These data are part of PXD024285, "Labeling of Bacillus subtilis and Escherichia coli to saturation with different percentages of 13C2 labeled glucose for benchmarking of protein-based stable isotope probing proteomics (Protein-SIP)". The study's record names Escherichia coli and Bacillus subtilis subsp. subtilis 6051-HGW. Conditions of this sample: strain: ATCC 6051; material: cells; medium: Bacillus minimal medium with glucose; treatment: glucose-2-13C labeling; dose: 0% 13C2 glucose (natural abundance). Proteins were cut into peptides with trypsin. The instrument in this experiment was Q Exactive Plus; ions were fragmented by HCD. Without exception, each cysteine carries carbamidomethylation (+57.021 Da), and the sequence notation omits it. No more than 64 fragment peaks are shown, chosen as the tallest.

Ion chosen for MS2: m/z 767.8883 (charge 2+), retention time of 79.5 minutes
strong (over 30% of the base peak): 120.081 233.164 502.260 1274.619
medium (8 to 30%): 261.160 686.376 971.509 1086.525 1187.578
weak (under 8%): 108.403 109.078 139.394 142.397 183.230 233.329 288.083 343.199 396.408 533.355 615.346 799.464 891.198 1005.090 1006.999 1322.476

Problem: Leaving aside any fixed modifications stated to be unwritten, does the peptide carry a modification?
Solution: Yes: deamidation on N5.

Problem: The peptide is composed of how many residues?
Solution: Residue count: 14.

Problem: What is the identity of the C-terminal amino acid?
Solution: Arginine (R).

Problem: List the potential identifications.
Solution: FISTN[Deamidated]GDIAIPTER, 0.99

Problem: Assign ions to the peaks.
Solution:
- immonium F, 120.081
- a2, 233.164
- b2, 261.160
- int. N[Deamidated]GD, 288.083
- y4, 502.260
- y5, 615.346
- y6, 686.376
- y7, 799.464
- y9, 971.509
- y10, 1086.525
- y11, 1187.578
- y12, 1274.619

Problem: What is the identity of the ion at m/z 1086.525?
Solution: m/z 1086.525 is assigned as y10, that is, the last 10 residues (NGDIAIPTER), charge 1+.